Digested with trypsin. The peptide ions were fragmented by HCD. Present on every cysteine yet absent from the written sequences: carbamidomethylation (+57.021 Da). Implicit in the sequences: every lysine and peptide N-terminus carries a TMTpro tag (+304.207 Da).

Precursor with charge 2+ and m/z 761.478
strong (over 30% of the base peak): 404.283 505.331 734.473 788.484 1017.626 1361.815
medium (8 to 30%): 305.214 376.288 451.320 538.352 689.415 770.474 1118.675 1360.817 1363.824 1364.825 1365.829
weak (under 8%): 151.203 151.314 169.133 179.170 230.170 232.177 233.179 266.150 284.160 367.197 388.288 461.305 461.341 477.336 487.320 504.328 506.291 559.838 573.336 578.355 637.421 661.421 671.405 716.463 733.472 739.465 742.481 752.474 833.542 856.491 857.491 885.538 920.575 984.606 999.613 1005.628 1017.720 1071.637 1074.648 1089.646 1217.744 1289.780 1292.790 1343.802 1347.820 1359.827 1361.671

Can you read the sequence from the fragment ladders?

The precursor sits at m/z 761.478 with charge 2+, so the neutral mass is 1520.941 Da.

y series, reading in from the C-terminus, initial value water plus a proton (19.018):
y1 451.320: +432.302 = K(+304.21)
y2 538.352: +87.032 = S
y3 637.421: +99.069 = V
y4 734.473: +97.052 = P
y5 833.542: +99.069 = V
y6 920.575: +87.033 = S
y7 1017.626: +97.051 = P
y8 1118.675: +101.049 = T
MH+ exceeds the last y ion by 403.27, corresponding to V with the terminal +304.21

Series: b; read from: N-terminus; start: a proton (1.007):
b1 404.283: +403.276 = V with the terminal +304.21
b2 505.331: +101.048 = T
b4 689.415: +184.084 = tentatively P + S, order unknown
b5 788.484: +99.069 = V
b6 885.538: +97.054 = P
b7 984.606: +99.068 = V
b8 1071.637: +87.031 = S
End of the b ladder to MH+ - H2O: 432.30 = K(+304.21)

The match is VTPSVPVSK (calculated mass 1520.942 Da).

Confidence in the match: 0.99
Interpreted peaks: 451.32 [y1]; 538.35 [y2]; 637.42 [y3]; 734.47 [y4]; 833.54 [y5]; 920.58 [y6]; 1017.63 [y7]; 1118.68 [y8]; 559.84 [y8^2]; 404.28 [b1]; 505.33 [b2]; 689.42 [b4]; 788.48 [b5]; 885.54 [b6]; 984.61 [b7]; 1071.64 [b8]; 716.46 [y4-H2O]; 999.61 [y7-H2O]; 487.32 [b2-H2O]; 671.41 [b4-H2O]; 770.47 [b5-H2O]; 376.29 [a1]; 477.34 [a2]; 661.42 [a4]; 752.47 [parent-H2O^2]; 266.15 [internal PSV-H2O]; 284.16 [internal PSV]; 305.21 [intact tag]